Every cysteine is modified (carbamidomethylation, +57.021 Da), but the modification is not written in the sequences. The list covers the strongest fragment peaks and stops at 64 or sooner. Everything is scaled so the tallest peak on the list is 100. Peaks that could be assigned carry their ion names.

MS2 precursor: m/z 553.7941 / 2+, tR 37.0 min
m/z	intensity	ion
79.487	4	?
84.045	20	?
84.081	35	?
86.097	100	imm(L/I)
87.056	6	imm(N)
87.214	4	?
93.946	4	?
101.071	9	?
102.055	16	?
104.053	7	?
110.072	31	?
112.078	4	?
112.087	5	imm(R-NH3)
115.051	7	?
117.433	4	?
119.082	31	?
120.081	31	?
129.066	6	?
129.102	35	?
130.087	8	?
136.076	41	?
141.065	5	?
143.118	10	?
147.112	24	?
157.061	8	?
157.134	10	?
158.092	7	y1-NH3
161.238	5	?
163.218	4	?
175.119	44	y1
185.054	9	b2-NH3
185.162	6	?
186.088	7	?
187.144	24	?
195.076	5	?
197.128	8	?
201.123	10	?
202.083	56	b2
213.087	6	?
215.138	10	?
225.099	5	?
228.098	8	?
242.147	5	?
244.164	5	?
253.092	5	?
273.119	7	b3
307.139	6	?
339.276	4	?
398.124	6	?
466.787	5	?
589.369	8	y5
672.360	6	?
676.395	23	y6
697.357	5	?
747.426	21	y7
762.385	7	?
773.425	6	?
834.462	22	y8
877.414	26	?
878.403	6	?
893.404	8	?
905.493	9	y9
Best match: SNASASSTLIR
Posterior probability: 0.99
Precursor error: +0.8 ppm; Matched intensity: 37%; Bonds covered: 6 of 10; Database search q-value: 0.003; Order taken from the database: S1-N2, S7-I10

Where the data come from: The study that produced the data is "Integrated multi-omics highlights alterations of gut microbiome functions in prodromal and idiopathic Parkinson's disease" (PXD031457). Experimental condition: organism: human gut metagenome; material: feces. Digestion enzyme: trypsin. Acquisition was done on Q Exactive HF.